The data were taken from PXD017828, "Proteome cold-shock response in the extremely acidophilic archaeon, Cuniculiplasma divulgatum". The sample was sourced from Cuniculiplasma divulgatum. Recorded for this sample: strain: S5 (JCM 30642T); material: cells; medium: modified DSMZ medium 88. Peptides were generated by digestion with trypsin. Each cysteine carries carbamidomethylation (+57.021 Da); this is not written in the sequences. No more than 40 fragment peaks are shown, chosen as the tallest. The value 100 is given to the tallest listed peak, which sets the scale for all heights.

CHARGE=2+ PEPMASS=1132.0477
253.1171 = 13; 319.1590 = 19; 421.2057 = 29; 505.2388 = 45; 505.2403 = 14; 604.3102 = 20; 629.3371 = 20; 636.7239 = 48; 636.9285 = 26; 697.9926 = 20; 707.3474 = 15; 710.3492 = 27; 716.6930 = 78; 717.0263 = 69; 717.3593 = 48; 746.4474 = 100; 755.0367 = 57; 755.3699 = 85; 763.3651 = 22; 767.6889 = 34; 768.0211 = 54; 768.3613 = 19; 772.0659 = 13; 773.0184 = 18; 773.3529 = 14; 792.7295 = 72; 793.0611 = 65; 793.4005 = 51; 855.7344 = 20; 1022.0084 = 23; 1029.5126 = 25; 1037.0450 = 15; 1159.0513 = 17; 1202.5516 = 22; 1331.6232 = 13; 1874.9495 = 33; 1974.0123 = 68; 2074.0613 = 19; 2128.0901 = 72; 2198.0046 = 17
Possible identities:
* LAAEMLASTTGEQDQLVWDGK - about even, 60%
* another sequence or form - about even, 40%
Neutral mass: 2262.081 Da
Peak identities: y3 at 319.1590, y4 at 505.2403, y5 at 604.3102, b6 at 629.3371, y14-H2O²⁺ at 773.3529